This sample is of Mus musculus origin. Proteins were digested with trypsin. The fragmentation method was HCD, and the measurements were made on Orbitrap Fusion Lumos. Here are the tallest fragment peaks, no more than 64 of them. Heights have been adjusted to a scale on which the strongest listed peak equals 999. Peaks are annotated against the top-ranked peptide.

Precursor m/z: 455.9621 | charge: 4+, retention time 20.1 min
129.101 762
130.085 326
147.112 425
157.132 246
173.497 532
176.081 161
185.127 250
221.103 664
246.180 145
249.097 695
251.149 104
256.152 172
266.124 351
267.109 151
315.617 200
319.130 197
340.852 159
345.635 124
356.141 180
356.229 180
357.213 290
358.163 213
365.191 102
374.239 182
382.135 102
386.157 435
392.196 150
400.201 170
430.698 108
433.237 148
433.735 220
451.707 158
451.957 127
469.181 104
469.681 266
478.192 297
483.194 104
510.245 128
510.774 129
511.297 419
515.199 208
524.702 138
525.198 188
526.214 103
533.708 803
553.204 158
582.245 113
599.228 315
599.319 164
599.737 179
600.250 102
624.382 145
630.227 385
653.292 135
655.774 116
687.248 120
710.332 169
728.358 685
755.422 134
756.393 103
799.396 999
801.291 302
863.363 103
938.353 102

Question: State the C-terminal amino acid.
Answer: Lysine, K.

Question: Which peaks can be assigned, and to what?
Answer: 533.708 -> b9²⁺, 129.101 -> y1-H2O, 249.097 -> b2, 221.103 -> a2, 386.157 -> b3, 147.112 -> y1, 511.297 -> y4, 630.227 -> b5, 266.124 -> int. HQ, 130.085 -> y1-NH3, 599.228 -> b10²⁺, 801.291 -> b7, 357.213 -> y3-NH3, 469.681 -> b8²⁺, 433.735 -> y7-NH3²⁺, 358.163 -> a3, 515.199 -> b4, 315.617 -> b5²⁺, 525.198 -> b9-NH3²⁺, 374.239 -> y3, 356.229 -> y3-H2O, 356.141 -> b9³⁺, 256.152 -> y4²⁺, 340.852 -> y8³⁺, 451.707 -> precursor-NH3⁴⁺, 267.109 -> int. HE, 624.382 -> y5, 246.180 -> y2, 524.702 -> b9-H2O²⁺, 755.422 -> y6, 510.774 -> y8²⁺, 510.245 -> int. HQML, 451.957 -> precursor-NH3⁴⁺+i, 687.248 -> b6, 655.774 -> b11²⁺, 251.149 -> int. LH, 938.353 -> b8, 382.135 -> int. HED, 365.191 -> int. HQV

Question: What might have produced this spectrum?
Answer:
- [-17.0265]-QHHEDGNHQMLHQVK [99%]

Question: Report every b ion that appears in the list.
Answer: b2, b3, b4, b5, b6, b7, b8, b9, b10 and b11.

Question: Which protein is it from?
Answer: Beta-mannosidase (Manba, Q8K2I4), residues 586 to 600.

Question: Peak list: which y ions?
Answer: y1, y2, y3, y4, y5, y6 and y8.

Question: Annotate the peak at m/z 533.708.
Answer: m/z 533.708 represents b9²⁺, namely the first 9 residues (QHHEDGNHQ), charge 2+.